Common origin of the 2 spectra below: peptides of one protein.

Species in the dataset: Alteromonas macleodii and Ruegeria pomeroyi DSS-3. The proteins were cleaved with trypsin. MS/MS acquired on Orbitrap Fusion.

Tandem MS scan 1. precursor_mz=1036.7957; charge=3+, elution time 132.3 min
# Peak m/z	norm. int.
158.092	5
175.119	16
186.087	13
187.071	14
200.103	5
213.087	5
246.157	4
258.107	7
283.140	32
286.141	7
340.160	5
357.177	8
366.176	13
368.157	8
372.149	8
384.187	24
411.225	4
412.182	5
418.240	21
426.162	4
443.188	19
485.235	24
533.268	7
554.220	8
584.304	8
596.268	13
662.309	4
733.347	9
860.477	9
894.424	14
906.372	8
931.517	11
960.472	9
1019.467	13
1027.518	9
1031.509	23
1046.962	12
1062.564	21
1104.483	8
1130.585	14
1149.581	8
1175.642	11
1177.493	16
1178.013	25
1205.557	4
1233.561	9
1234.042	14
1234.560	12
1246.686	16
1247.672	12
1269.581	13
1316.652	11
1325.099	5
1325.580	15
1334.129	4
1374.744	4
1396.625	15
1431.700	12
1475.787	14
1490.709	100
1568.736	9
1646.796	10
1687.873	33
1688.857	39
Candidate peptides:
#1 ADANAQAIFDFC[Carbamidomethyl]DTHDWVANLAEDAATR (confidence 0.99)
Interpreted peaks: y1 175.119 | y4 418.240 | y5 533.268 | y6 662.309 | y7 733.347 | y9 960.472 | y10 1031.509 | y11 1130.585 | y12 1316.652 | y13 1431.700 | y14 1568.736 | y20(2+) 1177.493 | y21(2+) 1234.042 | y22(2+) 1269.581 | b2 187.071 | b3 258.107 | b4 372.149 | b5 443.188 | y1-NH3 158.092 | y23-NH3(2+) 1325.099 | b5-NH3 426.162 | b6-NH3 554.220
Apparently also in the isolation window: DVAAAGVPEDLAAPFWSMAR [z=2] - y2 246.157 | b3 286.141 | b4 357.177 | b6 485.235 | b7 584.304 | y7 894.424 | y10 1149.581 | y13 1490.709 | y15 1646.796

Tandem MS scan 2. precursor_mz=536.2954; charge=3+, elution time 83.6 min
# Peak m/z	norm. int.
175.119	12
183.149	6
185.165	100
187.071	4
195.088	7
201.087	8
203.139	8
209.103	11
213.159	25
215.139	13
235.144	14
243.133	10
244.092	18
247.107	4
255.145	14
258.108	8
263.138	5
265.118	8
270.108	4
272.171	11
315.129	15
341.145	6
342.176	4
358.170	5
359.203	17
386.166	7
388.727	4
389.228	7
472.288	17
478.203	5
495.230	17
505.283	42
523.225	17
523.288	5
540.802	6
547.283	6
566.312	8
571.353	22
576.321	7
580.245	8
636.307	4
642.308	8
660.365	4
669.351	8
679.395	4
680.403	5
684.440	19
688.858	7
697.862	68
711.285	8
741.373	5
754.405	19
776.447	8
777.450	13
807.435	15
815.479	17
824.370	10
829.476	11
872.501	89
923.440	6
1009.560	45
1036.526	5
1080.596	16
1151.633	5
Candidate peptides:
#1 VLGGEAAHGMIVLSPR (confidence 0.99)
Interpreted peaks: y1 175.119 | y2 272.171 | y3 359.203 | y4 472.288 | y5 571.353 | y6 684.440 | y7 815.479 | y8 872.501 | y9 1009.560 | y9(2+) 505.283 | y10 1080.596 | y10(2+) 540.802 | y11 1151.633 | y11(2+) 576.321 | y13(2+) 669.351 | y14(2+) 697.862 | y15(2+) 754.405 | b2 213.159 | b10 923.440 | b11 1036.526 | y2-NH3 255.145 | y3-NH3 342.176 | y14-H2O(2+) 688.858 | a2 185.165 | internal-GE 187.071 | internal-HG 195.088 | internal-EA 201.087 | internal-AH 209.103 | internal-GGE 244.092 | internal-GEA 258.108 | internal-GGEA 315.129
Apparently also in the isolation window: YVFLSEGVR [z=2] - b2 263.138 | b4 523.288 | y5 547.283 | y6 660.365 | y7 807.435

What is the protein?
phosphoserine transaminase (SPO3354, Q5LN58, Ruegeria pomeroyi).

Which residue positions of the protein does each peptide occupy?
VLGGEAAHGMIVLSPR (202-217), ADANAQAIFDFCDTHDWVANLAEDAATR (284-311).

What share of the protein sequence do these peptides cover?
44 out of 393 residues (11%).